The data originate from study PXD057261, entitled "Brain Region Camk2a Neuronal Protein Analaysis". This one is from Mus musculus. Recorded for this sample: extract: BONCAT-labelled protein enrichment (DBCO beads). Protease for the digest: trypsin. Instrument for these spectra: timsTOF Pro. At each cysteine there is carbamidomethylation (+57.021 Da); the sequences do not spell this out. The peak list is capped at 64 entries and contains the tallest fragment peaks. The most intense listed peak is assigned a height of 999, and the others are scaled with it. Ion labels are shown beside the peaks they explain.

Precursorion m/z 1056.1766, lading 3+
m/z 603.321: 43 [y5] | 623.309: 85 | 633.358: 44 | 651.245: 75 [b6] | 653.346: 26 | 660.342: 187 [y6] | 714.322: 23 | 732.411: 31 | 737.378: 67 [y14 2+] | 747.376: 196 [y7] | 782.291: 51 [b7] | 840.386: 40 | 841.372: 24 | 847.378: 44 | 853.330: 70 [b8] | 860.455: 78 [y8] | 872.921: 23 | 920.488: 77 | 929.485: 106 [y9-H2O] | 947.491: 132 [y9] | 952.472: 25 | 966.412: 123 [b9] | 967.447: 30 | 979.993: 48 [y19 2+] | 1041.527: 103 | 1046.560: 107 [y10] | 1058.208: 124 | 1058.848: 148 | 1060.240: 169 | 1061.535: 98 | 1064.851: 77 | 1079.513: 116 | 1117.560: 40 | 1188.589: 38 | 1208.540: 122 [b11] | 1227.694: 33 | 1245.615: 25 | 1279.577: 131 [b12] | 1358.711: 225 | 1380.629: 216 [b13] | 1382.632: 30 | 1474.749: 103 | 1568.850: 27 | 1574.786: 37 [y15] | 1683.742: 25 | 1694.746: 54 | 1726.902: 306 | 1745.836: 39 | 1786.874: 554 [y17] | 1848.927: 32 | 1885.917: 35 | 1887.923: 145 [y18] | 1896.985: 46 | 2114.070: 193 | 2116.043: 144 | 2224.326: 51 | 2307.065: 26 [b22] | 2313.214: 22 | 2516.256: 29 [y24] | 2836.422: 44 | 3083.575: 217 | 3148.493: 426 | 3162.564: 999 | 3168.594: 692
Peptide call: M[Oxidation]GM[Oxidation]EAVMALLEATPDTPACVVSLSGNQSVR (95%)
PTMs: oxidation on M1 and oxidation on M3; Cleavages seen: 15 of 29; Protein: ATP-dependent 6-phosphofructokinase, liver type (Pfkl, P12382); Measured neutral mass: 3165.508 Da